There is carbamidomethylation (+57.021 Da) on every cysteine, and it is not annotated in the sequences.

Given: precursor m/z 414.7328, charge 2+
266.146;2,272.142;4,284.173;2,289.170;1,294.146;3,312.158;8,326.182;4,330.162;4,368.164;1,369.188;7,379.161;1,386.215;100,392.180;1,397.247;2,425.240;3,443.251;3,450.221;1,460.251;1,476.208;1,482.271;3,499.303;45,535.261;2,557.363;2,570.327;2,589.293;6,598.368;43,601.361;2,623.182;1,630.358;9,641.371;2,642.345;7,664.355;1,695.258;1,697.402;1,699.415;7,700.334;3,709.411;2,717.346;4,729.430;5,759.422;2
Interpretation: ETVLPGGR [99%]
PTMs: none
Mass error: +1.1 ppm
Bond coverage: 4 of 7
Measured neutral mass: 827.451 Da
Stretches of unproven order: P5-R8
Assigned peaks: 312.158 b_3-H2O, 369.188 y_4-NH3, 386.215 y_4, 425.240 b_4-H2O, 443.251 b_4, 482.271 y_5-NH3, 499.303 y_5, 598.368 y_6, 699.415 y_7

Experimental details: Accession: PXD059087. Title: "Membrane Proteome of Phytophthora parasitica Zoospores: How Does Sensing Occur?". Organism(s): Phytophthora nicotianae. Sample details: material: zoospore cell body membrane fraction; time: zoospore stage; medium: V8 liquid medium, then 2% water agar for 7 days, zoospores released in water; extract: membrane-enriched (Mem-PER), SDS-PAGE gel band in-gel tryptic digest. Enzyme: trypsin. The mass spectrometer used for acquisition was timsTOF Pro.